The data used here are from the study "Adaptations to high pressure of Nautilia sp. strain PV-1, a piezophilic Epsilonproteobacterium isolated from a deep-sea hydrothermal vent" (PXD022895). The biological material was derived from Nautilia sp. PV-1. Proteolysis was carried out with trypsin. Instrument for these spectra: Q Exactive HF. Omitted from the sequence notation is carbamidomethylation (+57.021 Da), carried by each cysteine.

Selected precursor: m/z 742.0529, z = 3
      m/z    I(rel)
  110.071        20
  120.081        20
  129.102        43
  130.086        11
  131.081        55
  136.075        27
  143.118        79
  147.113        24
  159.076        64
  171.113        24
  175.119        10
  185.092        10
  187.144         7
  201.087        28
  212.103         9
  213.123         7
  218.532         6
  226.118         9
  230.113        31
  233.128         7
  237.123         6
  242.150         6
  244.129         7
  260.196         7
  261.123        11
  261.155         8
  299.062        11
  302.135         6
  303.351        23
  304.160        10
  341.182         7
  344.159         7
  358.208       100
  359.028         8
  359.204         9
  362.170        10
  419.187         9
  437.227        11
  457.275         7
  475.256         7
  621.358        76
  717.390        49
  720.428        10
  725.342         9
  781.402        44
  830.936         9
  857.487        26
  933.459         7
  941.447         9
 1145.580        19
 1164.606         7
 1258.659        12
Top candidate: SAANSVIWHIGEEIPYVPNK [almost certain, 99%]
Theoretical neutral mass: 2223.1324 Da; Share of listed intensity explained: 61%; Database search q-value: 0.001; Protein match: Aconitate hydratase B (acnB, B9L6J0); Position in protein: 242-261; Precursor neutral mass: 2223.137 Da
Ions assigned: 147.113 = y1, 261.155 = y2, 131.081 = y2²⁺, 358.208 = y3, 457.275 = y4, 717.390 = y6, 1145.580 = y10, 1258.659 = y11, 159.076 = b2, 230.113 = b3, 344.159 = b4, 129.102 = y1-H2O, 130.086 = y1-NH3, 244.129 = y2-NH3, 341.182 = y3-NH3, 212.103 = b3-H2O, 143.118 = IG-CO internal, 171.113 = IG internal, 233.128 = PY-CO internal, 261.123 = PY internal, 437.227 = IWH internal, 110.071 = imm(H), 136.075 = imm(Y)